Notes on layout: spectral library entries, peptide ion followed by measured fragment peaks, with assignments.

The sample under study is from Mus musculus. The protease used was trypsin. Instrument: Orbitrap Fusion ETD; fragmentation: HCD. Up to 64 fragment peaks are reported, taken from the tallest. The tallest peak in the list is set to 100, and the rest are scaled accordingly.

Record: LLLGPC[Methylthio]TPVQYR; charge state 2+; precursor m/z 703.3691
120.081 34
129.102 26
130.086 12
136.076 28 imm Y
147.113 15
155.081 9
159.093 11
166.061 22
173.092 10
173.128 10
173.569 32
173.588 31
175.119 27 y1
185.166 8
199.181 63 a2
201.087 14
201.124 7
209.140 12
215.139 9
220.109 13
227.176 57 b2
229.119 8
237.135 59
247.058 8
251.151 11
316.152 16
350.220 24
376.191 9
427.186 16
474.287 15
475.289 24
505.238 12 y8^2+
567.292 10
590.254 14
612.314 8
635.362 16
653.360 9
653.852 8
662.368 73 y5
663.363 28
680.374 12
708.364 9
709.298 18
763.417 24 y6
764.435 9
793.466 23
804.420 9
864.399 10
908.491 22
912.422 23 y7
921.459 9
938.467 12
976.463 36
1009.471 66 y8
1011.464 12
1023.540 10
1032.573 7
1051.547 11 b10-NH3
1055.566 54
1066.495 100 y9
1089.547 16
1105.576 8
1168.649 63
1179.587 51 y10
ID confidence: confident, 99%

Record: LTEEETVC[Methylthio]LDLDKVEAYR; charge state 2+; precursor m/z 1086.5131
120.081 26
129.102 27
130.086 8
136.076 25 imm Y
138.055 10
147.113 20
173.128 9
173.573 100
173.592 21
175.119 27 y1
183.113 9
197.128 11 b2-H2O
199.180 12
201.124 14
211.146 8
213.087 9
215.140 10 b2
226.156 15
229.120 10
235.108 11
244.166 95
298.214 8
326.174 11 b3-H2O
332.196 11
454.305 12
477.254 8
479.263 22
484.328 12
590.341 10
637.336 9 y5
679.380 13
711.353 9
728.386 9
765.435 15 y6
826.457 11
827.459 15
922.484 10
927.461 8
939.500 9
940.510 9
961.515 19
973.471 11
979.468 9 y16^2+
993.541 21 y8
1010.502 13
1055.045 11
1068.573 18
1077.074 15
1077.559 11
1078.024 14 p-NH3^2+
1079.527 9
1108.572 26 y9
1143.589 9
1221.658 17 y10
1224.595 12
1256.585 9
1370.665 52 y11
1417.733 13
1469.741 16 y12
1570.801 19 y13
1699.885 11
1927.039 18
1928.040 47
1929.018 18
ID confidence: confident, 99%